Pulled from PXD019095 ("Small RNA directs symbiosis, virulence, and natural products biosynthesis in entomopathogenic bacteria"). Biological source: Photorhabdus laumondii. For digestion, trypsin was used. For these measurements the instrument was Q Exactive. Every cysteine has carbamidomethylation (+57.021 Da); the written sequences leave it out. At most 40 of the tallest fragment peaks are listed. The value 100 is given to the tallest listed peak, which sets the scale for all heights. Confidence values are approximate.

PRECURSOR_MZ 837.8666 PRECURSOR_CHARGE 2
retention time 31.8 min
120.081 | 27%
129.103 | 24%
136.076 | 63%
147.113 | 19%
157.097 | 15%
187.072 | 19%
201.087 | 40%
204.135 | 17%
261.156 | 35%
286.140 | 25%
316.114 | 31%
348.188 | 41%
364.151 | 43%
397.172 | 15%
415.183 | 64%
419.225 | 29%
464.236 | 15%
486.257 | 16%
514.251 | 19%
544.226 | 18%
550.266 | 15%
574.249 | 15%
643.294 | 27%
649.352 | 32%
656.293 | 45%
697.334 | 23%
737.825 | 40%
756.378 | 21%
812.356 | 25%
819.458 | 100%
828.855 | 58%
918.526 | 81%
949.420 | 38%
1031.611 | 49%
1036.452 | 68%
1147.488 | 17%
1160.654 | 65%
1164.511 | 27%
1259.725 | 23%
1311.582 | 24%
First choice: EAYFQSHDFMASGGK (almost certain, 99%)
Calculated mass: 1673.7144 Da | Precursor error: +2.5 ppm | Matched intensity: 54% | Bonds covered: 13 of 14 | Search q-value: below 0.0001 | Organism: Photorhabdus laumondii | Neutral mass: 1673.719 Da | Order not fixed by the main ion series: E1-A2
Fragment assignments: imm(F) at 120.081 | y1-H2O at 129.103 | imm(Y) at 136.076 | y1 at 147.113 | b2 at 201.087 | y2 at 204.135 | y3 at 261.156 | y4 at 348.188 | b3 at 364.151 | y5 at 419.225 | y6 at 550.266 | y11-NH3++ at 574.249 | y12++ at 656.293 | y7 at 697.334 | y13++ at 737.825 | y8 at 812.356 | precursor-H2O++ at 828.855 | y9 at 949.420 | y10 at 1036.452 | y11-NH3 at 1147.488 | y11 at 1164.511 | y12 at 1311.582